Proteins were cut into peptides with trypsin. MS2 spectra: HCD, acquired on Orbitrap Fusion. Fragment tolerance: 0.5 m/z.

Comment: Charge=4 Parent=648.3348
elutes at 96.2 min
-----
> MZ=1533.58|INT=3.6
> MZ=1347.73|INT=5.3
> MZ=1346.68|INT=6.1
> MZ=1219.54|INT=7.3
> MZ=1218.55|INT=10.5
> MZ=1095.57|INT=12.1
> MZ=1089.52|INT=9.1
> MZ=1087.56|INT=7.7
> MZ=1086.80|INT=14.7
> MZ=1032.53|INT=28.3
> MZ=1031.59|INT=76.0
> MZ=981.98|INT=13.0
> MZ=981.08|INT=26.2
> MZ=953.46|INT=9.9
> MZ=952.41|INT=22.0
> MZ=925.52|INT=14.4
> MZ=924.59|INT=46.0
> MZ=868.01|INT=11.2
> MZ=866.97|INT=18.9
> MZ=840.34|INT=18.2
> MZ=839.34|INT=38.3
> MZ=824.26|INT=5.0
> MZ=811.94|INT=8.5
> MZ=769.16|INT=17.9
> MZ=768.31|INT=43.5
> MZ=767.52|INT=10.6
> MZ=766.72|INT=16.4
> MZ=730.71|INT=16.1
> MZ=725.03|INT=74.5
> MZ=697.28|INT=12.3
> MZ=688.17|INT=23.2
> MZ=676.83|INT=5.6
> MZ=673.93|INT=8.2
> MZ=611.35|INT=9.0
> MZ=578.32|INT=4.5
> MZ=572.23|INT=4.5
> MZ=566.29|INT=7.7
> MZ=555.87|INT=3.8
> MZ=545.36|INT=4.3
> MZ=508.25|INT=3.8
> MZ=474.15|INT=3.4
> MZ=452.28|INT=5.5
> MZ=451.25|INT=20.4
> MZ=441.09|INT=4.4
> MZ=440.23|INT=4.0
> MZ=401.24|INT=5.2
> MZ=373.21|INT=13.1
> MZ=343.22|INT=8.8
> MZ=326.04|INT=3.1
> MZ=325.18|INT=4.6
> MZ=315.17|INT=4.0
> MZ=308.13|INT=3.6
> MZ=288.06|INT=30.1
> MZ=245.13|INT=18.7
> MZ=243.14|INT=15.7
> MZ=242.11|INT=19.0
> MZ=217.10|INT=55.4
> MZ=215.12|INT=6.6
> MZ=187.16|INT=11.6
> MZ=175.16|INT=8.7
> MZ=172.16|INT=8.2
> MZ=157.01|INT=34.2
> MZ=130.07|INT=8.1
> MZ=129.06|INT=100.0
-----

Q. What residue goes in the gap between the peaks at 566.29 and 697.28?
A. The two peaks differ by 130.99; this matches methionine (M), residue mass 131.04.

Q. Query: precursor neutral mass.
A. The expression (m/z − 1.00728) × 4 evaluates to 2589.310 Da.

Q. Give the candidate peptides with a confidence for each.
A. GVMLQTLDSLWKEHLAAMDYLR, probability 99%

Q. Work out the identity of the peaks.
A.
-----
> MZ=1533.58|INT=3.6 none
> MZ=1347.73|INT=5.3 y11 13C
> MZ=1346.68|INT=6.1 y11
> MZ=1219.54|INT=7.3 y10 13C
> MZ=1218.55|INT=10.5 y10
> MZ=1095.57|INT=12.1 y18^2
> MZ=1089.52|INT=9.1 y9
> MZ=1087.56|INT=7.7 none
> MZ=1086.80|INT=14.7 none
> MZ=1032.53|INT=28.3 none
> MZ=1031.59|INT=76.0 y17^2
> MZ=981.98|INT=13.0 none
> MZ=981.08|INT=26.2 y16^2
> MZ=953.46|INT=9.9 y8 13C
> MZ=952.41|INT=22.0 y8
> MZ=925.52|INT=14.4 none
> MZ=924.59|INT=46.0 y15^2
> MZ=868.01|INT=11.2 none
> MZ=866.97|INT=18.9 y14^2
> MZ=840.34|INT=18.2 none
> MZ=839.34|INT=38.3 y7
> MZ=824.26|INT=5.0 none
> MZ=811.94|INT=8.5 none
> MZ=769.16|INT=17.9 y6 13C
> MZ=768.31|INT=43.5 y6
> MZ=767.52|INT=10.6 none
> MZ=766.72|INT=16.4 y12^2
> MZ=730.71|INT=16.1 y18^3
> MZ=725.03|INT=74.5 none
> MZ=697.28|INT=12.3 y5
> MZ=688.17|INT=23.2 y17^3
> MZ=676.83|INT=5.6 none
> MZ=673.93|INT=8.2 y11^2
> MZ=611.35|INT=9.0 none
> MZ=578.32|INT=4.5 y14^3
> MZ=572.23|INT=4.5 none
> MZ=566.29|INT=7.7 y4
> MZ=555.87|INT=3.8 none
> MZ=545.36|INT=4.3 y9^2
> MZ=508.25|INT=3.8 none
> MZ=474.15|INT=3.4 none
> MZ=452.28|INT=5.5 y3 13C
> MZ=451.25|INT=20.4 y3
> MZ=441.09|INT=4.4 none
> MZ=440.23|INT=4.0 none
> MZ=401.24|INT=5.2 b4
> MZ=373.21|INT=13.1 a4
> MZ=343.22|INT=8.8 none
> MZ=326.04|INT=3.1 none
> MZ=325.18|INT=4.6 none
> MZ=315.17|INT=4.0 none
> MZ=308.13|INT=3.6 none
> MZ=288.06|INT=30.1 b3 or y2
> MZ=245.13|INT=18.7 none
> MZ=243.14|INT=15.7 none
> MZ=242.11|INT=19.0 none
> MZ=217.10|INT=55.4 none
> MZ=215.12|INT=6.6 none
> MZ=187.16|INT=11.6 none
> MZ=175.16|INT=8.7 y1
> MZ=172.16|INT=8.2 none
> MZ=157.01|INT=34.2 b2
> MZ=130.07|INT=8.1 none
> MZ=129.06|INT=100.0 a2
-----

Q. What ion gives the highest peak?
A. mz=129.06; ion=a2; description=the first 2 residues (GV), charge 1+, minus CO